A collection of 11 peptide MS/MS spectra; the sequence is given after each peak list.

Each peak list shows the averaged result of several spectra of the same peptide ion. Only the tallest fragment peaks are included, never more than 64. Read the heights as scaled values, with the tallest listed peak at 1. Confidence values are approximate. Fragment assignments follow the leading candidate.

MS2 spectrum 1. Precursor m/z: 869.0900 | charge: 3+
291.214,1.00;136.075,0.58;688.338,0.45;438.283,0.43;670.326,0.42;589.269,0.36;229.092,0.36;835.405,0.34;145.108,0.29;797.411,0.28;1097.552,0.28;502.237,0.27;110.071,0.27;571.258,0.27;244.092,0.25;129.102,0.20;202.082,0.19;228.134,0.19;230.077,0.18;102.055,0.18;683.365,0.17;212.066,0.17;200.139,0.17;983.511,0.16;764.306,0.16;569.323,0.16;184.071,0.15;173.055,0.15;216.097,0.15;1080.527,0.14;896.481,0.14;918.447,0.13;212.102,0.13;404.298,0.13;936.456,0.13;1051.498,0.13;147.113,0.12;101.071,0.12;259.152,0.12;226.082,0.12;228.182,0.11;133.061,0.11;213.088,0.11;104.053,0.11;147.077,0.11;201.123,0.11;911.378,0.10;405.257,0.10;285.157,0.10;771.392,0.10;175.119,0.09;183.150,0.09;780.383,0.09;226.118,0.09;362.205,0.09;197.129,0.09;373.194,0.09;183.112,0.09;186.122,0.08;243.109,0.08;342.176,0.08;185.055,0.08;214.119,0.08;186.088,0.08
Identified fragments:
y1 +K[+144.1021]	291.21
y2 +F	438.28
y3 +M	569.32
y4 +N	683.37
y5 +N	797.41
y6 +V	896.48
y7 +S	983.51
y8 +N	1097.55
b1 +[+144.1021]-N	259.15
b2 +N	373.19
b3 +E	502.24
b4 +S	589.27
b5 +V	688.34
b6 +F	835.41
b7 +T	936.46
y5-NH3	780.38
y8-NH3	1080.53
b4-H2O	571.26
b5-H2O	670.33
b7-H2O	918.45
int. SN-H2O	184.07
int. VN-CO	186.12
int. NI-CO	200.14
int. SN	202.08
int. VN	214.12
int. TN	216.10
int. NE-H2O	226.08
int. NI	228.13
int. NN	229.09
int. NE	244.09
int. NIN	342.18
Imm-E	102.06
Imm-M	104.05
cleaved tag	145.11
Best hit: [+144.1021]-NNESVFTNGSSNINSVNNMFK[+144.1021]
Confidence: very high, 99%
Formula: C104[13C]6H173N31[15N]2O38S

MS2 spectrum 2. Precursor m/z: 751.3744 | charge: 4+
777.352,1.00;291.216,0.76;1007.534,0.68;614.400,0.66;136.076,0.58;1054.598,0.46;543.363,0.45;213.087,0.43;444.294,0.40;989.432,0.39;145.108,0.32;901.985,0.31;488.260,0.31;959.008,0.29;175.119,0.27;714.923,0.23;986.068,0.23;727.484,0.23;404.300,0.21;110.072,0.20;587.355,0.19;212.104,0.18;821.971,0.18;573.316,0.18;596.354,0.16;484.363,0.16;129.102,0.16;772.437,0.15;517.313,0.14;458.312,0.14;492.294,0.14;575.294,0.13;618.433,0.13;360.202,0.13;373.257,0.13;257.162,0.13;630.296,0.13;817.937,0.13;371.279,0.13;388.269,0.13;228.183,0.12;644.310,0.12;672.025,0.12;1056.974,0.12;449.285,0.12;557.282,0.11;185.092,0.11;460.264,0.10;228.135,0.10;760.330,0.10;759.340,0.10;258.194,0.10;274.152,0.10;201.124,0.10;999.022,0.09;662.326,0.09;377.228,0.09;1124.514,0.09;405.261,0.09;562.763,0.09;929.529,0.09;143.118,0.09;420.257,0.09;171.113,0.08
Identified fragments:
y1 +R	175.12
y3 +VV	373.26
y4 +A	444.29
y5 +V	543.36
y6 +A	614.40
y7 +L	727.48
y13++	714.92
y14++ +D	772.44
y15++ +V	821.97
y16++ +C[+57.0215]	901.99
y17++ +N	959.01
y18++ +P	1007.53
y18+++	672.03
b2 +[+144.1021]-SQ	360.20
b3 +Q	488.26
b4 +S	575.29
b5 +S	662.33
b6 +D	777.35
b8 +PD	989.43
b18++	1056.97
y2-NH3	257.16
y18-NH3++	999.02
b4-H2O	557.28
b5-H2O	644.31
b6-H2O	759.34
b6-NH3	760.33
a3	460.26
int. AV-CO	143.12
int. AV	171.11
int. DP-CO	185.09
int. PN	212.10
int. DP	213.09
Imm-Y	136.08
cleaved tag	145.11
Best hit: [+144.1021]-SQQSSDPDPNC[+57.0215]VDRPVEGYLAVAVVR
Confidence: very high, 99%
Formula: C124[13C]3H204N37[15N]O44S

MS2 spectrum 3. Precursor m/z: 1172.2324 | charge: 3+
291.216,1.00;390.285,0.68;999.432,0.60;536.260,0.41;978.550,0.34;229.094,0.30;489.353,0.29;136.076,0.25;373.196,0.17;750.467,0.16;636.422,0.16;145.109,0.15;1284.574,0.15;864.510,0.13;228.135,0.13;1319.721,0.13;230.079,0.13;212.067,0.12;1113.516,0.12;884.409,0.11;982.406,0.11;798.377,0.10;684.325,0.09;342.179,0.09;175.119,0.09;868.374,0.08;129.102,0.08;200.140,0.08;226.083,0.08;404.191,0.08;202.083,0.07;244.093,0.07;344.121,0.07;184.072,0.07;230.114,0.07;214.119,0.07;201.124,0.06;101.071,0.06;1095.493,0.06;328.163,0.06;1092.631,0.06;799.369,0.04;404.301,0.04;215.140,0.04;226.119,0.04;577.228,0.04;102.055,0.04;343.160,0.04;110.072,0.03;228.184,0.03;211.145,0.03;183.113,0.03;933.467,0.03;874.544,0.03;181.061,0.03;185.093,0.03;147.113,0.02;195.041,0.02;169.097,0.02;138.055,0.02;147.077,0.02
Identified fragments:
y1 +K[+144.1021]	291.22
y2 +V	390.29
y3 +V	489.35
y4 +F	636.42
y5 +N	750.47
y6 +N	864.51
y7 +N	978.55
y10 +NNI	1319.72
b2 +[+144.1021]-NN	373.20
b3 +Y	536.26
b6 +FNS	884.41
b7 +D	999.43
b7-NH3	982.41
b8-NH3	1095.49
int. NS-H2O	184.07
int. NI-CO	200.14
int. NS	202.08
int. NV	214.12
int. NI	228.14
int. NN	229.09
int. DN	230.08
int. QD	244.09
int. NNV	328.16
int. NIN	342.18
int. DNN	344.12
Imm-Q	101.07
Imm-Y	136.08
cleaved tag	145.11
Best hit: [+144.1021]-NNYFNSDIGNINQDDNNVNNINNNFVVK[+144.1021]
Confidence: high, 90%
Formula: C144[13C]6H228N44[15N]2O52

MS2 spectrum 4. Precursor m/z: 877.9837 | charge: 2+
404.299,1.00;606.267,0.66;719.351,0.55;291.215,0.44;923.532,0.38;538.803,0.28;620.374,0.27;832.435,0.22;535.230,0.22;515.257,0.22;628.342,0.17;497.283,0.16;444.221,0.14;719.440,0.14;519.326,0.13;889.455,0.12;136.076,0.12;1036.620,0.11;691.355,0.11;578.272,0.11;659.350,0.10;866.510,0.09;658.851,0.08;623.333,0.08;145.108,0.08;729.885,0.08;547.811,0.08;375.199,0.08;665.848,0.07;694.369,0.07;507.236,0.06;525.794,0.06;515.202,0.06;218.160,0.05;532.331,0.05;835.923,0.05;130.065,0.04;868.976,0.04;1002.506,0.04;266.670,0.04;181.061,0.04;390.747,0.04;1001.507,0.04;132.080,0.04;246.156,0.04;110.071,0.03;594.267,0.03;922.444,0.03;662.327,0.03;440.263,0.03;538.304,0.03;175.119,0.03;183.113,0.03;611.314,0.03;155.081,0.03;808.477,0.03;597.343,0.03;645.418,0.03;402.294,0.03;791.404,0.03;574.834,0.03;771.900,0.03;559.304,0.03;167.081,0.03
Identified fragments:
y1 +K[+144.1021]	291.22
y2 +L	404.30
y3 +D	519.33
y4 +T	620.37
y5 +V	719.44
y6 +F	866.51
y7 +G	923.53
y8 +L	1036.62
b1 +[+144.1021]-T	246.16
b2 +E	375.20
b3 +C[+57.0215]	535.23
b4 +A	606.27
b5 +L	719.35
b6 +L	832.44
b7 +G	889.46
a1	218.16
a3	507.24
a4	578.27
a5	691.36
parent-H2O++	868.98
cleaved tag	145.11
Best hit: [+144.1021]-TEC[+57.0215]ALLGFVTDLK[+144.1021]
Confidence: very high, 99%
Formula: C73[13C]6H131N17[15N]2O23S

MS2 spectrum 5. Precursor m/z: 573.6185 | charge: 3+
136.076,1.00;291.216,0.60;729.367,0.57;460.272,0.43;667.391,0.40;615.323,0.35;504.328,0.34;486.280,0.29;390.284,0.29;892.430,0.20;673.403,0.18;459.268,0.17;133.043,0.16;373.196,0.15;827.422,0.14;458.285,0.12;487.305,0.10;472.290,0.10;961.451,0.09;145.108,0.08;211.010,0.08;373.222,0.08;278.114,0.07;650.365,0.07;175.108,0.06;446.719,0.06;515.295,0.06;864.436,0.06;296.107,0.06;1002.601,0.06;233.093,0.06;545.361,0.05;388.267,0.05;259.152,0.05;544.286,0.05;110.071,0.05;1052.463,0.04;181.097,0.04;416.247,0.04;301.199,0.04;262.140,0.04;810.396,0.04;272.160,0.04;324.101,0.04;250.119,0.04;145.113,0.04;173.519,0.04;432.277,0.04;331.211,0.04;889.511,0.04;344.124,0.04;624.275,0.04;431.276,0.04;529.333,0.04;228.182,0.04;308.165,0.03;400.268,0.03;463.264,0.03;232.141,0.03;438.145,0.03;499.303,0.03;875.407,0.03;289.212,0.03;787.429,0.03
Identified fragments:
y1 +K[+144.1021]	291.22
y2 +V	390.28
y3 +N	504.33
y4 +Y	667.39
y5 +C[+57.0215]	827.42
b1 +[+144.1021]-N	259.15
b2 +N	373.20
b3 +L	486.28
b4 +E	615.32
b5 +N	729.37
b6 +Y	892.43
b7 +C[+57.0215]	1052.46
y3-NH3	487.31
y4-NH3	650.37
y5-NH3	810.40
b6-NH3	875.41
a3	458.29
a6	864.44
int. NY-CO	250.12
int. NY	278.11
int. YC[+57.0215]-CO	296.11
int. YC[+57.0215]	324.10
int. NYC[+57.0215]	438.15
Imm-C(cam)	133.04
Imm-Y	136.08
cleaved tag	145.11
Best hit: [+144.1021]-NNLENYC[+57.0215]YNVK[+144.1021]
Confidence: very high, 99%
Formula: C69[13C]6H115N19[15N]2O23S

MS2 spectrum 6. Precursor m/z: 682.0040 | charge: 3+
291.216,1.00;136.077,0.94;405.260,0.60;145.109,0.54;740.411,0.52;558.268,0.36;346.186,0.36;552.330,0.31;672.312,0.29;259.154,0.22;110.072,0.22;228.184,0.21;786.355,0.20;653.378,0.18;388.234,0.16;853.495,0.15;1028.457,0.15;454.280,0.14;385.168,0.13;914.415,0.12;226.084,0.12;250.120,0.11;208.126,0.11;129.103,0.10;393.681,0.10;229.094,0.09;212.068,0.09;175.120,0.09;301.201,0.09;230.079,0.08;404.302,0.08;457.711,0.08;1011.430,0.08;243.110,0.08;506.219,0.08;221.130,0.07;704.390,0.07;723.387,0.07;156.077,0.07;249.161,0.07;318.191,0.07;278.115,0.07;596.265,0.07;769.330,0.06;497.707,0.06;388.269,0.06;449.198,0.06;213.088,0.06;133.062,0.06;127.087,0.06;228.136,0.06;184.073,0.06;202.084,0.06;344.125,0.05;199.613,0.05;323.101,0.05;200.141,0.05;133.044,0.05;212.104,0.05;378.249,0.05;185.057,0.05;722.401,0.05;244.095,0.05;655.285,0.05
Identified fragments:
y1 +K[+144.1021]	291.22
y2 +N	405.26
y3 +F	552.33
y4 +T	653.38
y5 +S	740.41
y6 +I	853.50
b1 +[+144.1021]-N	259.15
b2 +S	346.19
b4 +PD	558.27
b5 +N	672.31
b6 +N	786.36
b7 +Q	914.42
b8 +N	1028.46
y2-NH3	388.23
y5-H2O	722.40
y5-NH3	723.39
b5-NH3	655.29
b6-NH3	769.33
b8-NH3	1011.43
a2	318.19
int. DN-CO	202.08
int. PD	213.09
int. NN	229.09
int. DN	230.08
int. NQ	243.11
int. NY-CO	250.12
int. NY	278.12
int. DNN	344.13
Imm-Y	136.08
cleaved tag	145.11
Best hit: [+144.1021]-NSPDNNQNYISTFNK[+144.1021]
Confidence: very high, 99%
Formula: C82[13C]6H134N24[15N]2O30

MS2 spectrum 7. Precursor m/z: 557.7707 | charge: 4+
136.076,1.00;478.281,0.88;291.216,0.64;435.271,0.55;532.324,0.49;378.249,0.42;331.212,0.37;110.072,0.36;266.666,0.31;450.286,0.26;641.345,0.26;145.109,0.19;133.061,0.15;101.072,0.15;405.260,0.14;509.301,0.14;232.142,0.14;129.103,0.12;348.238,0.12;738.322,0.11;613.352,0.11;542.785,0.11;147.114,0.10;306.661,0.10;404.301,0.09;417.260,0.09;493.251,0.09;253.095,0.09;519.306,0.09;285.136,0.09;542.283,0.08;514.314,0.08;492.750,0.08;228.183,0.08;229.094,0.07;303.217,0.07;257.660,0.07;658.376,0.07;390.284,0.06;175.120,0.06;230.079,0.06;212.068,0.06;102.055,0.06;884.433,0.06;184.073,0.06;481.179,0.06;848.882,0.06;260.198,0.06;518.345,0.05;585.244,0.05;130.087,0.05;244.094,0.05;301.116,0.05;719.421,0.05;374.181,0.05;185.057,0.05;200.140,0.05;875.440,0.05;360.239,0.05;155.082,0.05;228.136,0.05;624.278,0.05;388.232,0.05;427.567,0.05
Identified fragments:
y1 +K[+144.1021]	291.22
y2 +S	378.25
y3 +G	435.27
y4 +P	532.32
y4++	266.67
y7 +DNN	875.44
b1 +[+144.1021]-S	232.14
b2 +V	331.21
b3 +F	478.28
b4 +Y	641.35
b6 +QD	884.43
b13++	848.88
y2-H2O	360.24
y3-H2O	417.26
y4-H2O	514.31
y4-H2O++	257.66
a2	303.22
a3	450.29
a4	613.35
int. PG	155.08
int. NN	229.09
int. DN	230.08
int. QD	244.09
int. HD	253.10
int. FH	285.14
int. QDG	301.12
int. HDNN	481.18
Imm-Q	101.07
Imm-H	110.07
Imm-Y	136.08
cleaved tag	145.11
Best hit: [+144.1021]-SVFYQDGQFHDNNPGSK[+144.1021]
Confidence: very high, 99%
Formula: C93[13C]6H142N26[15N]2O31

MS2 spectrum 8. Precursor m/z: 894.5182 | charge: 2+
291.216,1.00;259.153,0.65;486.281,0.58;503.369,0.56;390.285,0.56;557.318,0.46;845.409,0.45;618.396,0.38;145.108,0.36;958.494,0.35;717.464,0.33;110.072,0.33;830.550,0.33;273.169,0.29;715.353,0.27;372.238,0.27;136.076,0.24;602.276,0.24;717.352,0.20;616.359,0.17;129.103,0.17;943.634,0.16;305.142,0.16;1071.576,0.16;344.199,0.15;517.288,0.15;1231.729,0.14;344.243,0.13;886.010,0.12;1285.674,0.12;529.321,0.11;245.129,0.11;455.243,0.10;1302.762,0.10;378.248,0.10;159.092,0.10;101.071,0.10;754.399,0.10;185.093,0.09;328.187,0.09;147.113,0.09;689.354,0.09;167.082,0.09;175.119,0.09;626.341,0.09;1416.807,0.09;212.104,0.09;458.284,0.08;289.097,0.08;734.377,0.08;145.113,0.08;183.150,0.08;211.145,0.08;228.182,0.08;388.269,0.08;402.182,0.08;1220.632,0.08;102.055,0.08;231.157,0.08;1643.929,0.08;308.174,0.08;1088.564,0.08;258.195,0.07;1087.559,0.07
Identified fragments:
y1 +K[+144.1021]	291.22
y2 +V	390.29
y3 +I	503.37
y4 +D	618.40
y5 +V	717.46
y6 +I	830.55
y7 +I	943.63
y9 +C[+57.0215]Q	1231.73
y10 +A	1302.76
y11 +N	1416.81
b1 +[+144.1021]-N	259.15
b2 +I	372.24
b3 +N	486.28
b4 +A	557.32
b5 +C[+57.0215]	717.35
b6 +Q	845.41
b7 +I	958.49
b8 +I	1071.58
b10 +VD	1285.67
a1	231.16
a2	344.24
a3	458.28
a4	529.32
a5	689.35
parent-NH3++	886.01
int. C[+57.0215]Q	289.10
int. IVD	328.19
int. C[+57.0215]QI	402.18
Imm-Q	101.07
cleaved tag	145.11
Best hit: [+144.1021]-NINAC[+57.0215]QIIVDIVK[+144.1021]
Confidence: very high, 99%
Formula: C73[13C]6H138N20[15N]2O22S

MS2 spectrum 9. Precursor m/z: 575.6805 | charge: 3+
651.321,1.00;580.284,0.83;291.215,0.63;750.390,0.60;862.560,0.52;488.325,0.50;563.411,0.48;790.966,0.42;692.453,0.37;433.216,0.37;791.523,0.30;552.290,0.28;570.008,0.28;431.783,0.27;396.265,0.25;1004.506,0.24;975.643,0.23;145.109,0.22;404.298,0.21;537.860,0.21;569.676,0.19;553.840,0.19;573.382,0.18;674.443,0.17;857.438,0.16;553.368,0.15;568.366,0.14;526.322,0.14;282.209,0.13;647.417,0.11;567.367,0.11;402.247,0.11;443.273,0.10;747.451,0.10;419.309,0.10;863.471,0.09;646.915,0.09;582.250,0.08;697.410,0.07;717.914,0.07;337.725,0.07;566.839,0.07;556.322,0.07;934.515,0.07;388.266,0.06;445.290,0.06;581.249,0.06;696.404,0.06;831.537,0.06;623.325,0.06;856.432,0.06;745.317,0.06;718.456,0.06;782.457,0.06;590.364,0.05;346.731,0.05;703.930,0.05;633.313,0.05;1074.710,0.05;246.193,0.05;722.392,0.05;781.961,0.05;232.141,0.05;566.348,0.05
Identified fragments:
y1 +K[+144.1021]	291.22
y2 +K[+144.1021]	563.41
y2++	282.21
y3 +E	692.45
y3++	346.73
y4 +V	791.52
y4++	396.27
y5 +A	862.56
y5++	431.78
y6 +L	975.64
y6++	488.33
y7 +V	1074.71
y7++	537.86
y8++ +A	573.38
y9++ +F	646.92
y10++ +N	703.93
y11++ +S	747.45
b1 +[+144.1021]-S	232.14
b3 +SN	433.22
b4 +F	580.28
b5 +A	651.32
b6 +V	750.39
b7 +L	863.47
b8 +A	934.52
b11++ +VEK[+144.1021]	717.91
y3-H2O	674.44
y3-H2O++	337.73
b5-H2O	633.31
a4	552.29
a5	623.33
a6	722.39
parent-H2O+++	569.68
parent-NH3+++	570.01
int. EK[+144.1021]	402.25
cleaved tag	145.11
y9++ isotope	647.42
Best hit: [+144.1021]-SSNFAVLAVEK[+144.1021]K[+144.1021]
Confidence: very high, 99%
Formula: C70[13C]9H133N18[15N]3O21

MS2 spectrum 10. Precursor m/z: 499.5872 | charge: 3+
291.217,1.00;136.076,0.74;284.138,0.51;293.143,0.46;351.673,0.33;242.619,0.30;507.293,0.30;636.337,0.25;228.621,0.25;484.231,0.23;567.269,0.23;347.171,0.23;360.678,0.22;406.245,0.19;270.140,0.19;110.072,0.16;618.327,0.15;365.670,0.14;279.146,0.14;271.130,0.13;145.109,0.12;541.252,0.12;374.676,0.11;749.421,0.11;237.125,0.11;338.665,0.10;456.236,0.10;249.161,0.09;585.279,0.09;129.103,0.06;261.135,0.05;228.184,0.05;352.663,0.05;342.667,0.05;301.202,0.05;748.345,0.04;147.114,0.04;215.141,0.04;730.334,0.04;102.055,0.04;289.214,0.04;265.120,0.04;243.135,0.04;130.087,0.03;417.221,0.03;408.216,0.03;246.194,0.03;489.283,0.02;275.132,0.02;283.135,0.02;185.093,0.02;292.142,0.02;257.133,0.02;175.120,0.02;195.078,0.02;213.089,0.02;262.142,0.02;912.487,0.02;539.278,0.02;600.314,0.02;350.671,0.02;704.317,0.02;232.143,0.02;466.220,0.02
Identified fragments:
y1 +K[+144.1021]	291.22
y2 +D	406.25
y3 +T	507.29
y4 +E	636.34
y5 +I	749.42
y6 +Y	912.49
b1 +[+144.1021]-S	232.14
b2 +D	347.17
b3 +H	484.23
b3++	242.62
b4 +T	585.28
b4++	293.14
b5 +Y	748.35
b5++	374.68
y3-H2O	489.28
y4-H2O	618.33
b3-H2O	466.22
b4-H2O	567.27
b4-H2O++	284.14
b5-H2O	730.33
b5-H2O++	365.67
a3	456.24
int. IE-CO	215.14
int. TY-CO	237.13
int. IE	243.14
int. TY	265.12
Imm-E	102.06
Imm-H	110.07
Imm-Y	136.08
cleaved tag	145.11
Best hit: [+144.1021]-SDHTYIETDK[+144.1021]
Confidence: very high, 99%
Formula: C59[13C]6H101N15[15N]2O23

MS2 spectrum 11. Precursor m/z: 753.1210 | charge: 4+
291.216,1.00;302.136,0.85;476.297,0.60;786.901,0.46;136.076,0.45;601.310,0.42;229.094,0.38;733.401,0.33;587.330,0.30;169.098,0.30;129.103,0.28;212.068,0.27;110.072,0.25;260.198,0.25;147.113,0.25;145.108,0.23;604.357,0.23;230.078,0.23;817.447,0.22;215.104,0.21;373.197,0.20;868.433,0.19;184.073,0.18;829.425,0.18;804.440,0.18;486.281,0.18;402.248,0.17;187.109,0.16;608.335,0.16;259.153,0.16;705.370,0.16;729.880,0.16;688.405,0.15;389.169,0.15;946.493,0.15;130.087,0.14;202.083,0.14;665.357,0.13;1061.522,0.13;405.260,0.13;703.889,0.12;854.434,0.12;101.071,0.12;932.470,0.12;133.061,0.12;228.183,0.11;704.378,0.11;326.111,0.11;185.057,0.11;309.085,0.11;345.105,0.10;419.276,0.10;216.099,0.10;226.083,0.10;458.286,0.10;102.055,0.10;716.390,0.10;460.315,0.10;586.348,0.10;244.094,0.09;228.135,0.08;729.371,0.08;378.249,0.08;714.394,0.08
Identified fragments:
y1 +K[+144.1021]	291.22
y2 +Q	419.28
y3 +G	476.30
y4 +Q	604.36
y5 +E	733.40
y6 +A	804.44
b1 +[+144.1021]-N	259.15
b2 +N	373.20
b3 +I	486.28
b4 +D	601.31
b5 +I	714.39
b6 +D	829.43
b8++ +NK[+144.1021]	608.34
b9++ +N	665.36
b10++ +E	729.88
b11++ +N	786.90
b12++ +Y	868.43
b13++ +Q	932.47
y2-NH3	402.25
y4-H2O	586.35
y4-NH3	587.33
a3	458.29
int. DN-CO	202.08
int. NE-CO	216.10
int. NE-H2O	226.08
int. NI	228.14
int. NN	229.09
int. DN	230.08
int. NE	244.09
Imm-Q	101.07
Imm-E	102.06
Imm-Y	136.08
cleaved tag	145.11
Best hit: [+144.1021]-NNIDIDNK[+144.1021]NENYQNNNAEQGQK[+144.1021]
Confidence: very high, 99%
Formula: C115[13C]9H197N38[15N]3O46

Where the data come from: In terms of species, the sample is from Plasmodium falciparum. The technique used to fragment the peptides was HCD.